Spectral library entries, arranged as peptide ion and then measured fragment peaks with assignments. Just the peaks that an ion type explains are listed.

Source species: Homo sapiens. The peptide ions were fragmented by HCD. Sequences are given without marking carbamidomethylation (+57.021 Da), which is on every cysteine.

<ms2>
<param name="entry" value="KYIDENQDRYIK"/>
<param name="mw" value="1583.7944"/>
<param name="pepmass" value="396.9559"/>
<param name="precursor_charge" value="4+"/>
<x>129.103 130.087 136.076 147.113 217.082 245.077 260.198 264.171 274.155 275.137 290.185 292.166 347.697 377.256 387.239 402.724 403.215 405.251 411.727 460.238 468.749 502.271 520.279 524.264 524.760 533.271 573.266 579.363 582.276 590.785 631.316 649.325 694.386</x>
<ab>100 35 40 37 6 7 7 5 8 10 6 22 12 5 16 6 19 27 12 12 25 5 30 10 14 8 4 9 8 7 7 7 7</ab>
<assignment>"y1-H2O+" "y1-NH3+" "imm. Y" "y1+" "internal-DE-CO" "internal-DE" "y2+" "a2+" "b2-H2O+" "b2-NH3+" "y4++" "b2+" "y5++" "a3+" "b3-H2O+" "y6-H2O++" "y6-NH3++" "b3+" "y6++" "y7-NH3++" "y7++" "b4-H2O+" "b4+" "y8-H2O++" "y8-NH3++" "y8++" "b9-NH3++" "y4+" "y9-NH3++" "y9++" "b5-H2O+" "b5+" "y5+"</assignment>
</ms2>
Estimated confidence: firm

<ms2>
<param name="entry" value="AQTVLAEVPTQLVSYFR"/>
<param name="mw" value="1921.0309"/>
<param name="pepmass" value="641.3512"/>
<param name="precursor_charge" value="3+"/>
<x>101.072 102.056 120.081 136.076 171.113 173.128 175.119 183.077 185.129 197.129 199.108 200.103 201.087 201.124 242.150 283.140 301.152 309.156 314.172 327.166 382.209 413.242 485.251 496.275 555.802 572.285 671.352 695.376 713.386 784.436 794.443 812.451 912.494 1013.544 1092.584 1110.599</x>
<ab>25 12 52 26 10 21 37 25 13 13 13 37 11 25 13 41 9 28 12 24 28 7 14 10 37 74 100 7 25 82 8 9 41 27 32 92</ab>
<assignment>"imm. Q" "imm. E" "imm. F" "imm. Y" "internal-PT-CO" "internal-TV-CO" "y1+" "b2-NH3+" "internal-LA" "internal-VP" "internal-PT" "b2+" "internal-AE" "internal-TV" "internal-QL" "b3-H2O+" "b3+" "internal-PTQ-H2O" "internal-LAE" "internal-PTQ" "b4-H2O+" "internal-VLAE" "y3+" "b5-NH3+" "y9++" "y4+" "y5+" "b7-H2O+" "b7+" "y6+" "b8-H2O+" "b8+" "y7+" "y8+" "y9-H2O+" "y9+"</assignment>
</ms2>
Estimated confidence: firm

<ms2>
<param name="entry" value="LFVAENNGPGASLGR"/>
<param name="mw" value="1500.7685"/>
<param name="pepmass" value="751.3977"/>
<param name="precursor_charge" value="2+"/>
<x>120.082 143.119 171.114 175.121 201.089 219.152 232.142 233.167 247.146 261.162 318.186 345.225 360.232 431.267 432.262 447.226 560.319 563.268 621.322 657.375 714.395 811.404 828.440 925.456 942.485 1054.502 1071.535 1125.543 1142.564 1241.634</x>
<ab>24 4 9 3 4 4 24 55 4 100 3 5 26 4 32 3 8 3 4 37 45 3 23 4 42 10 31 5 56 21</ab>
<assignment>"imm. F" "internal-VA-CO" "internal-VA" "y1+" "internal-AE" "internal-FV-CO" "y2+" "a2+" "internal-FV" "b2+" "internal-FVA" "y3+" "b3+" "b4+" "y4+" "internal-FVAE" "b5+" "y12-NH3++" "y13++" "y7+" "y8+" "y9-NH3+" "y9+" "b9-NH3+" "b9+" "y11-NH3+" "y11+" "y12-NH3+" "y12+" "y13+"</assignment>
</ms2>
Estimated confidence: firm

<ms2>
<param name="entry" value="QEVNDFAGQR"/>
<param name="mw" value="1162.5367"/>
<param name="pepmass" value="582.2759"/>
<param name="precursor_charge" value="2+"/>
<x>101.072 120.081 129.066 175.119 202.082 214.119 230.078 230.114 240.098 241.082 258.109 303.177 329.146 339.167 340.151 343.174 357.177 360.199 414.210 431.236 453.210 568.236 569.221 573.271 578.304 693.332 790.346 807.375 889.417 906.443 1035.485</x>
<ab>12 18 12 41 6 13 9 35 54 26 35 6 11 16 12 10 9 50 7 66 5 17 19 95 100 51 18 100 7 99 16</ab>
<assignment>"a1+" "imm. F" "internal-AG" "y1+" "internal-ND-CO" "internal-VN" "internal-ND" "a2+" "b2-H2O+" "b2-NH3+" "b2+" "y2+" "internal-VND" "b3-H2O+" "b3-NH3+" "y3-NH3+" "b3+" "y3+" "y4-NH3+" "y4+" "b4-H2O+" "b5-H2O+" "b5-NH3+" "prec-H2O++" "y5+" "y6+" "y7-NH3+" "y7+" "y8-NH3+" "y8+" "y9+"</assignment>
</ms2>
Estimated confidence: firm

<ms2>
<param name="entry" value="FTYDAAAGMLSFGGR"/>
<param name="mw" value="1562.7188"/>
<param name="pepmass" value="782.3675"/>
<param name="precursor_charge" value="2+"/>
<x>120.081 136.076 173.129 175.119 201.123 221.129 231.113 249.124 258.108 279.097 289.162 350.135 380.145 436.230 523.262 527.212 580.240 636.349 767.387 824.410 895.446 966.481 1037.520 1152.547 1315.611</x>
<ab>72 77 7 21 6 31 21 33 12 15 6 17 18 12 21 15 5 24 17 100 89 72 45 44 29</ab>
<assignment>"imm. F" "imm. Y" "internal-LS-CO" "y1+" "internal-LS" "a2+" "b2-H2O+" "b2+" "internal-DAA" "internal-YD" "y3+" "internal-YDA" "internal-TYD" "y4+" "y5+" "b4+" "b5-H2O+" "y6+" "y7+" "y8+" "y9+" "y10+" "y11+" "y12+" "y13+"</assignment>
</ms2>
Estimated confidence: firm